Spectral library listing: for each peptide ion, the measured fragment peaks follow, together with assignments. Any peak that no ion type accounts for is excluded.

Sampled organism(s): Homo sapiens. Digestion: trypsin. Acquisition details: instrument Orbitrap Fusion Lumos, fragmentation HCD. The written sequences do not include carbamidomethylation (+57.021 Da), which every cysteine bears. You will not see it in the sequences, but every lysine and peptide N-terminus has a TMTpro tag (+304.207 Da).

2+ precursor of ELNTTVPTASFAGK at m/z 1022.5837
305.215/135 (cleaved tag)
357.176/58 (PTAS internal)
434.257/360 (b1)
451.320/286 (y1)
508.342/383 (y2)
547.341/131 (b2)
579.379/176 (y3)
661.385/178 (b3)
726.447/152 (y4)
734.433/57 (a4)
744.419/41 (b4-18)
762.431/144 (b4)
813.479/139 (y5)
845.466/132 (b5-18)
863.480/451 (b5)
884.516/81 (y6)
934.553/75 (a6)
944.536/308 (b6-18)
962.547/470 (b6)
1014.069/103 (precursor-17^2)
1082.616/1000 (y8)
1282.724/53 (y10)
1283.738/83 (y10 M+1)
1383.781/56 (y11)
Conf.: near certain, 99%

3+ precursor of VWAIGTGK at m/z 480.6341
141.066/44 (GT-18 internal)
159.076/87 (GT internal)
159.091/98 (imm. W)
226.163/33 (y1^2)
254.674/19 (y2^2)
305.214/165 (cleaved tag)
324.704/319 (y4-18^2)
376.288/119 (a1)
404.283/621 (b1)
451.320/248 (y1)
508.342/584 (y2)
562.366/26 (a2)
590.362/585 (b2)
609.390/124 (y3)
633.404/82 (a3)
648.400/315 (y4-18)
661.399/1000 (b3)
666.411/297 (y4)
761.484/32 (y5-18)
774.482/56 (b4)
831.503/50 (b5)
Conf.: near certain, 99%